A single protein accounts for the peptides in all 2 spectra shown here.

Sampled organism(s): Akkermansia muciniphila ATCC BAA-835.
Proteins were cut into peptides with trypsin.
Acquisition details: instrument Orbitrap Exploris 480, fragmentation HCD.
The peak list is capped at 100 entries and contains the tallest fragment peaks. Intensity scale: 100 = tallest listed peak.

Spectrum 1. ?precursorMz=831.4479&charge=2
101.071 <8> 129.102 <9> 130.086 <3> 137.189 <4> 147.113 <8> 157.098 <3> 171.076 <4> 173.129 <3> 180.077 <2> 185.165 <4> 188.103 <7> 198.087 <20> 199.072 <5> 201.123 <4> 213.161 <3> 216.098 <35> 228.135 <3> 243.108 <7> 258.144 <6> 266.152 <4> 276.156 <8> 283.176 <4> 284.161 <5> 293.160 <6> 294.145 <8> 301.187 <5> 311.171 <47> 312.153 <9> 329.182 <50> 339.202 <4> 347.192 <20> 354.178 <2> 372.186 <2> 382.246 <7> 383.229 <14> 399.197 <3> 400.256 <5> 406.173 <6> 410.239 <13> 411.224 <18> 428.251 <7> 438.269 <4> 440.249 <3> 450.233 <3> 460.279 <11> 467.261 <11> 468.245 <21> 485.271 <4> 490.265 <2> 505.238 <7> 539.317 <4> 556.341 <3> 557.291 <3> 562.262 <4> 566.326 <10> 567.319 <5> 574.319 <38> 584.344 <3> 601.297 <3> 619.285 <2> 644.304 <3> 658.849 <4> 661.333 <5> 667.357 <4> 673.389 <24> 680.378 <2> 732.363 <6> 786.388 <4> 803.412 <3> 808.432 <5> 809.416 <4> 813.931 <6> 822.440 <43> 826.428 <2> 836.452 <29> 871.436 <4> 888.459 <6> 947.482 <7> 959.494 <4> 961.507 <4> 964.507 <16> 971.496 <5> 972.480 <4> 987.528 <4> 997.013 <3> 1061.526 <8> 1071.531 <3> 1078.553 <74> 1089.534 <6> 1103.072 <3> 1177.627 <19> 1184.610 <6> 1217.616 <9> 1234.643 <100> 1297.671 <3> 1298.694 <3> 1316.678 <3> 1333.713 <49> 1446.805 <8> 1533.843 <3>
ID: QSIVGVNQYVNLAEK (99%)
Annotation: 147.113 is y1, 276.156 is y2, 347.192 is y3, 460.279 is y4, 574.319 is y5, 673.389 is y6, 836.452 is y7, 964.507 is y8, 1078.553 is y9, 1177.627 is y10, 1234.643 is y11, 1333.713 is y12, 667.357 is y12++, 1446.805 is y13, 1533.843 is y14, 216.098 is b2, 329.182 is b3, 428.251 is b4, 485.271 is b5, 584.344 is b6, 129.102 is y1-H2O, 130.086 is y1-NH3, 258.144 is y2-H2O, 557.291 is y5-NH3, 947.482 is y8-NH3, 1061.526 is y9-NH3, 1217.616 is y11-NH3, 1316.678 is y12-NH3, 658.849 is y12-NH3++, 198.087 is b2-H2O, 199.072 is b2-NH3, 311.171 is b3-H2O, 312.153 is b3-NH3, 410.239 is b4-H2O, 411.224 is b4-NH3, 467.261 is b5-H2O, 468.245 is b5-NH3, 566.326 is b6-H2O, 567.319 is b6-NH3, 680.378 is b7-H2O, 808.432 is b8-H2O, 809.416 is b8-NH3, 971.496 is b9-H2O, 972.480 is b9-NH3, 1184.610 is b11-H2O, 101.071 is a1, 188.103 is a2, 301.187 is a3, 400.256 is a4, 556.341 is a6, 822.440 is precursor-H2O++, 157.098 is int(VG), 173.129 is int(SI-CO), 185.165 is int(IV-CO), 201.123 is int(SI), 213.161 is int(IV), 228.135 is int(NL), 243.108 is int(NQ), 399.197 is int(GVNQ), 406.173 is int(NQY), 490.265 is int(YVNL), 505.238 is int(VNQY)

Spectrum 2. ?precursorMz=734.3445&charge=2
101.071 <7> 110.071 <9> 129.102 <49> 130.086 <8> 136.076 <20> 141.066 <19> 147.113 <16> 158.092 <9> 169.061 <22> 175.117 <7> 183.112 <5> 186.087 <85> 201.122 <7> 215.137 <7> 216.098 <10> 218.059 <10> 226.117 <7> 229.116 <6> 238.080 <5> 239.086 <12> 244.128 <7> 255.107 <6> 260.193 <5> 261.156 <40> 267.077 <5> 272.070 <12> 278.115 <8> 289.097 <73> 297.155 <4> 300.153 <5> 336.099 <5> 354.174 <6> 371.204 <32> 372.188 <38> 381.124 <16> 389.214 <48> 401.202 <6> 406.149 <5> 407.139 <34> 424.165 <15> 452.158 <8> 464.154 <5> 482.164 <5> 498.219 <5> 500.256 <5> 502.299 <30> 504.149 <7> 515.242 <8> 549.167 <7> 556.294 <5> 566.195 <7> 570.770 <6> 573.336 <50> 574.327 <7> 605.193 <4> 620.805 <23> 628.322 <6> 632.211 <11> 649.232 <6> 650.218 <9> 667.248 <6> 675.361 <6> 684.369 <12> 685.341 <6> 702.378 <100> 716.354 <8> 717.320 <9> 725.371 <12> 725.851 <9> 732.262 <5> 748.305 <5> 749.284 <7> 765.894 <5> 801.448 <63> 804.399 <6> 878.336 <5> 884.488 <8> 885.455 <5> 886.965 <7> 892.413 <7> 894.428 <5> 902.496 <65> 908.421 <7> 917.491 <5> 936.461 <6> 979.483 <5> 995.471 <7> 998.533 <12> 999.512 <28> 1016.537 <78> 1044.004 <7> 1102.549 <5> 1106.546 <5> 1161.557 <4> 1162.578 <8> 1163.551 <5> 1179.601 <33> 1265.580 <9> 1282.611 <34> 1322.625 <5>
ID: ANCYNTVEAIQNK (90%)
Annotation: 147.113 is y1, 261.156 is y2, 389.214 is y3, 502.299 is y4, 573.336 is y5, 702.378 is y6, 801.448 is y7, 902.496 is y8, 1016.537 is y9, 1179.601 is y10, 1282.611 is y11, 186.087 is b2, 289.097 is b3, 452.158 is b4, 667.248 is b6, 129.102 is y1-H2O, 130.086 is y1-NH3, 244.128 is y2-NH3, 371.204 is y3-H2O, 372.188 is y3-NH3, 684.369 is y6-H2O, 884.488 is y8-H2O, 998.533 is y9-H2O, 999.512 is y9-NH3, 500.256 is y9-NH3++, 1162.578 is y10-NH3, 1265.580 is y11-NH3, 169.061 is b2-NH3, 272.070 is b3-NH3, 650.218 is b6-NH3, 748.305 is b7-H2O, 878.336 is b8-NH3, 158.092 is a2, 424.165 is a4, 183.112 is int(TV-H2O), 201.122 is int(TV), 216.098 is int(NT), 218.059 is int(NC), 229.116 is int(VE), 278.115 is int(YN), 381.124 is int(NCY), 401.202 is int(TVEA), 101.071 is Imm-Q, 136.076 is Imm-Y

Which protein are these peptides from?
Methylmalonyl-CoA mutase (Amuc_1984, B2UNS9).

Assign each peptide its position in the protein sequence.
QSIVGVNQYVNLAEK (448-462), ANCYNTVEAIQNK (669-681).

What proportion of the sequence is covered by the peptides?
They account for 28 of the protein's 684 residues (4%).